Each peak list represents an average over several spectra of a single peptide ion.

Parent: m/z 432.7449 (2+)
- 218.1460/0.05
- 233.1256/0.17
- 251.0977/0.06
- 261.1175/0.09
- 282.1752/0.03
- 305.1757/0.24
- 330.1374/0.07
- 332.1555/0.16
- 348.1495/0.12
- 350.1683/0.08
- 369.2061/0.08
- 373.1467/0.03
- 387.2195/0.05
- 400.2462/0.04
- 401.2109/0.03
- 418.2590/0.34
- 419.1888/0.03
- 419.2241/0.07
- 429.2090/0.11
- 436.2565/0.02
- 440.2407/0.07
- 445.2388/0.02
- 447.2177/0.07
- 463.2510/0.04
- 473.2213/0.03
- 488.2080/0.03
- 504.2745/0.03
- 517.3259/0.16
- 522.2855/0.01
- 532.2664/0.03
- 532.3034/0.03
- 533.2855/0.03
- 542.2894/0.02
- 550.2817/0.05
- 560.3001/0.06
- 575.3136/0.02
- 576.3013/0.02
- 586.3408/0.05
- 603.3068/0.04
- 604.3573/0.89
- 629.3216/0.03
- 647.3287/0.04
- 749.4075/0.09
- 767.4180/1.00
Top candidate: PYSVLSAK, probability 0.99
Calculated monoisotopic mass: 863.4753 Da | Cleavages seen: 6 of 7
Ion assignments:
- 218.1460/0.05 y2
- 233.1256/0.17 a2
- 251.0977/0.06 int YS
- 261.1175/0.09 b2
- 282.1752/0.03 unassigned
- 305.1757/0.24 y3
- 330.1374/0.07 b3-H2O
- 332.1555/0.16 int YSV-H2O
- 348.1495/0.12 b3
- 350.1683/0.08 int YSV
- 369.2061/0.08 unassigned
- 373.1467/0.03 unassigned
- 387.2195/0.05 int SVLS
- 400.2462/0.04 y4-H2O
- 401.2109/0.03 unassigned
- 418.2590/0.34 y4
- 419.1888/0.03 unassigned
- 419.2241/0.07 a4
- 429.2090/0.11 b4-H2O
- 436.2565/0.02 unassigned
- 440.2407/0.07 unassigned
- 445.2388/0.02 unassigned
- 447.2177/0.07 b4
- 463.2510/0.04 int YSVL
- 473.2213/0.03 unassigned
- 488.2080/0.03 unassigned
- 504.2745/0.03 unassigned
- 517.3259/0.16 y5
- 522.2855/0.01 unassigned
- 532.2664/0.03 unassigned
- 532.3034/0.03 a5
- 533.2855/0.03 unassigned
- 542.2894/0.02 b5-H2O
- 550.2817/0.05 unassigned
- 560.3001/0.06 b5
- 575.3136/0.02 unassigned
- 576.3013/0.02 unassigned
- 586.3408/0.05 y6-H2O
- 603.3068/0.04 unassigned
- 604.3573/0.89 y6
- 629.3216/0.03 b6-H2O
- 647.3287/0.04 b6
- 749.4075/0.09 y7-H2O
- 767.4180/1.00 y7

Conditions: The sample material stems from Zea mays. Fragmentation mode: CID.